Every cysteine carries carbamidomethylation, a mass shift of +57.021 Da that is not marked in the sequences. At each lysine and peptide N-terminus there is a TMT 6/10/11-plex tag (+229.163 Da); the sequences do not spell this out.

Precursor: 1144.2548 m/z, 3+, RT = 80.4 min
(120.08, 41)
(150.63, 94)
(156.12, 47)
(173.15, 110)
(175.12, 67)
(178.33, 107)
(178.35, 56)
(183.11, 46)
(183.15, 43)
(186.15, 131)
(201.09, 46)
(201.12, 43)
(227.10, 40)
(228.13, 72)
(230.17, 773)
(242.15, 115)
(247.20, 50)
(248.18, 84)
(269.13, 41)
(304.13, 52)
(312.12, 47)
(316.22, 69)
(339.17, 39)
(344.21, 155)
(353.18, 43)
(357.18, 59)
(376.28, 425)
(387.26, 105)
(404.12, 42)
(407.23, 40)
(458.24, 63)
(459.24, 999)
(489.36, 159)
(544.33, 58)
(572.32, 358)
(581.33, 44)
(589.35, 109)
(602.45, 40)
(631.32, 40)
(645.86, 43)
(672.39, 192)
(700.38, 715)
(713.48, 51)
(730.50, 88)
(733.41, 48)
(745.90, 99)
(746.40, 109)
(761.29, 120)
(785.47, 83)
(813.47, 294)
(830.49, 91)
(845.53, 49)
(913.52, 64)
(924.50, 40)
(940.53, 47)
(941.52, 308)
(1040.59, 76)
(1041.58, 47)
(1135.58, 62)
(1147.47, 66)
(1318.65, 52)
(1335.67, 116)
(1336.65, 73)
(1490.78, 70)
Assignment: NDLQLQVQAEADSLADAEERCDQLIK - 0.99
Monoisotopic mass: 3429.7452 Da | Share of listed intensity explained: 71% | Cleavages seen: 14 of 25 | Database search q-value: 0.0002 | Protein match: Myosin-1 (MYH1, P12882) | Protein positions: 889-914 | Observed mass: 3429.743 Da | Order not fixed by the main ion series: Q8-D16, A17-E18, R20-C21, Q23-L24
Assignments: 376.28 (y1); 489.36 (y2); 730.50 (y4); 845.53 (y5); 581.33 (y7 2+); 645.86 (y8 2+); 1490.78 (y10); 745.90 (y10 2+); 344.21 (b1); 459.24 (b2); 572.32 (b3); 700.38 (b4); 813.47 (b5); 941.52 (b6); 1040.59 (b7); 713.48 (y4-NH3); 924.50 (b6-NH3); 316.22 (a1); 544.33 (a3); 672.39 (a4); 785.47 (a5); 183.11 (int SL-H2O); 201.09 (int AE); 201.12 (int SL); 228.13 (int QV); 242.15 (int LQ); 357.18 (int DLQ); 404.12 (int CDQ); 230.17 (intact tag); 746.40 (y10 2+ isotope)

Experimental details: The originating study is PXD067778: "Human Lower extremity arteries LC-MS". The origin of the sample is Homo sapiens. Recorded for this sample: material: lower extremity artery. Digest: trypsin. How were the spectra acquired? On TripleTOF 5600, using HCD.